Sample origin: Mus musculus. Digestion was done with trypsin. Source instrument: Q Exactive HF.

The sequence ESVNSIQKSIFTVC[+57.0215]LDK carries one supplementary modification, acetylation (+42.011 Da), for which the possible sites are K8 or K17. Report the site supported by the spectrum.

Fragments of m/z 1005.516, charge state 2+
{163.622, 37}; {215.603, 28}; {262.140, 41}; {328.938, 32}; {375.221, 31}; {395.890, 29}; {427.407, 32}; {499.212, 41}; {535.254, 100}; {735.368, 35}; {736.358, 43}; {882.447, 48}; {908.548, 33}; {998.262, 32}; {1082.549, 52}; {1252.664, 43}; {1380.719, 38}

The assignment to K8 agrees with y4+ at 535.254, y7+ at 882.447 and y9+ at 1082.549, while the assignment to K17 does not. The site is K8, that is, ESVNSIQK[+42.0106]SIFTVC[+57.0215]LDK.

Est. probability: 0.99
Matched peaks: [(535.254, "y4+"), (1082.549, "y9+"), (882.447, "y7+"), (1252.664, "y10+"), (499.212, "b5-H2O+"), (262.140, "y2+"), (1380.719, "y11+"), (735.368, "y6+"), (375.221, "y3+")]